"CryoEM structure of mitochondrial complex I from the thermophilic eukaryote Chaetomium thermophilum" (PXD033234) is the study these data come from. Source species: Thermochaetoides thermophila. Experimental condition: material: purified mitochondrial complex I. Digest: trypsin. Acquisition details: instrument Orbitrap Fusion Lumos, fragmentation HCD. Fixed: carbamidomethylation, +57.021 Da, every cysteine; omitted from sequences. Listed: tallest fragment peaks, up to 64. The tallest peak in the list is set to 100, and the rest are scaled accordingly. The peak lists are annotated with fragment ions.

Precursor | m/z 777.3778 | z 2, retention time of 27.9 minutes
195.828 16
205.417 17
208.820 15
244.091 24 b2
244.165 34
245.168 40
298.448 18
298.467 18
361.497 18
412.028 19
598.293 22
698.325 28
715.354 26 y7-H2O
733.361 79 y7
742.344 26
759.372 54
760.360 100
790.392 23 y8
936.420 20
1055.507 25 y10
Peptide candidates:
1. NEAIAQHGMGLGEAR	0.90
Chemical formula: C63H104N22O22S
Monoisotopic mass: 1552.7416 Da
Precursor error: -0.4 ppm
Matched intensity: 28%
Bonds covered: 4 of 14
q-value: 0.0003
Protein: Uncharacterized protein (CTHT_0047130, G0S9T7)
Location: 222-236
Species: Chaetomium thermophilum
Measured neutral mass: 1552.741 Da
Residues whose order the peaks leave open: N1-E2, A3-A5, Q6-H7, M9-R15